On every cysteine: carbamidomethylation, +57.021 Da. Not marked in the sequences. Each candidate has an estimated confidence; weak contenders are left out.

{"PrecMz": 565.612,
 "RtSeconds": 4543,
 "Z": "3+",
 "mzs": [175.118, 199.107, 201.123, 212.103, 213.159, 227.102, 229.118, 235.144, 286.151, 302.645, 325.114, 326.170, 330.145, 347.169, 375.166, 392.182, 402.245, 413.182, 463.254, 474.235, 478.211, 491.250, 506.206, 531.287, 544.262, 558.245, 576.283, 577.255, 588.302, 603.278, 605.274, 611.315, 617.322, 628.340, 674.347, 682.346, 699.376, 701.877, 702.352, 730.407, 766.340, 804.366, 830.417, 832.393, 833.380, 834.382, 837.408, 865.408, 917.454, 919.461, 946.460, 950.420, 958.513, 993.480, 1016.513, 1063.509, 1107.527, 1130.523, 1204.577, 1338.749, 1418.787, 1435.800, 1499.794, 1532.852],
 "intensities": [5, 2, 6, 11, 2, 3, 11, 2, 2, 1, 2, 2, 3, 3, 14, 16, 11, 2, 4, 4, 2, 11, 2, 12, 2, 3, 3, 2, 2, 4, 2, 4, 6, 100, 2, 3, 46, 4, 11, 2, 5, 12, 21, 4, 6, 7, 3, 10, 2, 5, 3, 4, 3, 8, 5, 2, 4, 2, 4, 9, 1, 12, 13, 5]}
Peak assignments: y1 at 175.118; y3 at 402.245; y4 at 531.287; y5 at 628.340; y6 at 699.376; y7 at 830.417; y8 at 993.480; y9 at 1107.527; y10 at 1204.577; b2 at 229.118; b3 at 392.182; b4 at 491.250; b5 at 588.302; b7 at 865.408; y2-NH3 at 286.151; y5-NH3 at 611.315; y6-NH3 at 682.346; a2 at 201.123; a4 at 463.254; a7 at 837.408; PE-CO internal at 199.107; PN internal at 212.103; PE internal at 227.102; PEV internal at 326.170; PNY internal at 375.166; YVPN internal at 474.235; PNYM internal at 506.206
Top hit: VEYVPNYMAPEVQR (0.99)
Formula: C76H115N19O23S

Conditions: Sample conditions: organism: Cuerna striata; material: spermatostyles (pooled from several males); extract: SDS-PAGE gel slice, in-gel tryptic digest; fraction: gel slice 3. Enzyme used for proteolysis: trypsin. MS/MS acquired on Orbitrap Fusion Lumos.